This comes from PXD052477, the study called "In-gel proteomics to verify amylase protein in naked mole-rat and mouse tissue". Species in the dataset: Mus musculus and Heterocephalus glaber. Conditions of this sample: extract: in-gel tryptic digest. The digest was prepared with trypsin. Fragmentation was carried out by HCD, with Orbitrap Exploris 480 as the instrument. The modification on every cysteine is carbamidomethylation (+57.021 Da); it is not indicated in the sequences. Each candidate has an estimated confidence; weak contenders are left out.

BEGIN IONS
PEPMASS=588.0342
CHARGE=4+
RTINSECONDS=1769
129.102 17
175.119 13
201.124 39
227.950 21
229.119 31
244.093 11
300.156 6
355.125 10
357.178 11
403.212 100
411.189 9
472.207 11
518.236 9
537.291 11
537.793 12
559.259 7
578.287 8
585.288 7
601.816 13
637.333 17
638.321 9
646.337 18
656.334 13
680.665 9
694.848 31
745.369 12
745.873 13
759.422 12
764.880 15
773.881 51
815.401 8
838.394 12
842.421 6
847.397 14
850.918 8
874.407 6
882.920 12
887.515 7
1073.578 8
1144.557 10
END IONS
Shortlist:
#1 VEQDLAM(ox)GTDAEGEKIKDPMR [99%]
Modifications: oxidation on M7 | Share of listed intensity explained: 85% | Cleavages seen: 17 of 20 | Order not shown by the fragments: V1-E2, G13-E14, P19-M20
Peak identities: 175.119 y1 +R, 403.212 y3 +PM, 518.236 y4 +D, 646.337 y5 +K, 759.422 y6 +I, 887.515 y7 +K, 1073.578 y9 +GE, 537.291 y9^2, 601.816 y10^2 +E, 637.333 y11^2 +A, 694.848 y12^2 +D, 745.369 y13^2 +T, 773.881 y14^2 +G, 847.397 y15^2 +M(ox), 882.920 y16^2 +A, 229.119 b2 +VE, 357.178 b3 +Q, 472.207 b4 +D, 585.288 b5 +L, 656.334 b6 +A, 764.880 y14-H2O^2, 815.401 y15-CH4SO^2, 838.394 y15-H2O^2, 850.918 y16-CH4SO^2, 874.407 y16-NH3^2, 638.321 b6-H2O, 201.124 a2, 244.093 int QD, 300.156 int DLA, 537.793 y9^2 isotope, 745.873 y13^2 isotope